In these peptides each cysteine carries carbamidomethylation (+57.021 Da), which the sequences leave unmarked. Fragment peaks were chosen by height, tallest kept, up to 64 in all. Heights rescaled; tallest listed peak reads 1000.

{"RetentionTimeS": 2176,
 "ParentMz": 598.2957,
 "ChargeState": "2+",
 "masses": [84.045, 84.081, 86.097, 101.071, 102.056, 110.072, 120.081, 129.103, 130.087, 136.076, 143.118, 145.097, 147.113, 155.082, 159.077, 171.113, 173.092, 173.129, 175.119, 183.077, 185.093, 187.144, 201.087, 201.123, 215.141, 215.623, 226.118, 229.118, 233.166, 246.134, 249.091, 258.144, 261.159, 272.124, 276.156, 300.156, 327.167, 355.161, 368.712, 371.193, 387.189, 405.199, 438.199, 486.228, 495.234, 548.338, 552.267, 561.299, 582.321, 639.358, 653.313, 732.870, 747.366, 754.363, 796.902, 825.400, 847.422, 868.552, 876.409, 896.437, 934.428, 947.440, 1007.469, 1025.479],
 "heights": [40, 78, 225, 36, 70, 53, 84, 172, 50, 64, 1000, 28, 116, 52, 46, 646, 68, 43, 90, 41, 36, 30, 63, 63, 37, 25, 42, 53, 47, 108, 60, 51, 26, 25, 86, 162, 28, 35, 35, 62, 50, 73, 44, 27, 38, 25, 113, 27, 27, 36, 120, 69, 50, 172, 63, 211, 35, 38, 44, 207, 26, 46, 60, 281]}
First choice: AVEAATTFEEK (0.99)
Molecular formula: C52H82N12O20 | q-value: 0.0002 | Source protein: Uncharacterized protein (Esi_0031_0075, D8LKW1) | Observed mass: 1194.577 Da | Stretches of unproven order: A1-V2
Labelled peaks: [(84.045, "E-H2O immonium"), (84.081, "K-NH3 immonium"), (102.056, "E immonium"), (120.081, "F immonium"), (129.103, "y1-H2O"), (130.087, "y1-NH3"), (143.118, "a2"), (145.097, "int. AT-CO"), (147.113, "y1"), (155.082, "int. AT-H2O"), (171.113, "b2"), (173.092, "int. AT"), (183.077, "int. EA-H2O"), (201.087, "int. EA"), (201.123, "int. VE-CO"), (229.118, "int. VE"), (258.144, "y2-H2O"), (272.124, "int. EAA"), (276.156, "y2"), (300.156, "b3"), (371.193, "b4"), (387.189, "y3-H2O"), (405.199, "y3"), (552.267, "y4"), (653.313, "y5"), (754.363, "y6"), (825.400, "y7"), (896.437, "y8"), (1007.469, "y9-H2O"), (1025.479, "y9")]

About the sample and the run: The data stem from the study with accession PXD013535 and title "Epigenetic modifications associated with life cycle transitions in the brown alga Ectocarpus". Sampled organism(s): Ectocarpus siliculosus. Experimental condition: strain: Ec32; material: histones from isolated nuclei; extract: acid-extracted histones, SDS-PAGE gel band, protease digest. The digest was prepared with trypsin. Spectra were recorded on Q Exactive HF-X using HCD fragmentation.